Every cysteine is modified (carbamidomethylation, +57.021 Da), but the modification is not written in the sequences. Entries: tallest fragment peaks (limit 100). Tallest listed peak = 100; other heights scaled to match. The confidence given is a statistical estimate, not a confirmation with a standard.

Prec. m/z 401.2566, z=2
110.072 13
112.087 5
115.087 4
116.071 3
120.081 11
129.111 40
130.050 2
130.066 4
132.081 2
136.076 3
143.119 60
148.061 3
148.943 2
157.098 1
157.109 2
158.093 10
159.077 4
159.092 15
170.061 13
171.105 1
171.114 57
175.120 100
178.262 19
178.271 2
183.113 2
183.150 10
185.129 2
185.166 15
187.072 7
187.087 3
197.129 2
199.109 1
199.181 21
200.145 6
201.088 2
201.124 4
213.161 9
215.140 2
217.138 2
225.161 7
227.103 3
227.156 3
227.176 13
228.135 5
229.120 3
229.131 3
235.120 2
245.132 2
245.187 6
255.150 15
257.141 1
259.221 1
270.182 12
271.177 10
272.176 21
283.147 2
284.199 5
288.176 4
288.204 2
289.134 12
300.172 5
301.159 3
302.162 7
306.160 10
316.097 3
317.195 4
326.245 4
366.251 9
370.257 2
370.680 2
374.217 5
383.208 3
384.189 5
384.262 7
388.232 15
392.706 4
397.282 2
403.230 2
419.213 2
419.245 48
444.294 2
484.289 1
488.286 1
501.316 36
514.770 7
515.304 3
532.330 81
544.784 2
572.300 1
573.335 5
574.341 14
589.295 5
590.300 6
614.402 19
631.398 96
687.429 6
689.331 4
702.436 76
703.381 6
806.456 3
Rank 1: VAVLLMR (confidence 99%)
Elemental formula: C36H68N10O8S
Mass error: +5.5 ppm
Cleavages seen: 6 of 6
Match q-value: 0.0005
Protein's organism: Rhizobium etli
Observed mass: 800.499 Da
Labelled peaks:
- y1, 175.120
- y5, 631.398
- y4, 532.330
- y6, 702.436
- a2, 143.119
- b2, 171.114
- y3, 419.245
- internal-LL-28, 199.181
- internal-VL-28, 185.166
- internal-LL, 227.176
- y2-17, 289.134
- b3, 270.182
- y2, 306.160
- y1-17, 158.093
- internal-VL, 213.161
- imm R-17, 112.087
- internal-AVL, 284.199
- internal-VLL, 326.245
- y4-17, 515.304
- internal-AVLL, 397.282
- y1-18, 157.109
- internal-LM-28, 217.138
- internal-LM, 245.132

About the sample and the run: Derived from Rhizobium etli CFN 42. Cells lysed in urea/CHAPS, reduced, alkylated with IAA, ethanol-precipitated, lysines chemically acetylated, trypsin-digested, SDC removed; nano-LC-MS/MS on Orbitrap, MaxQuant label-free identification. Sample conditions: strain: CFN42; material: bacteroids from root nodules; setting: symbiosis with Phaseolus vulgaris; time: 18 days post-inoculation. The peptides come from proteins digested with trypsin. Peptides were fragmented with HCD and the spectra were recorded on LTQ.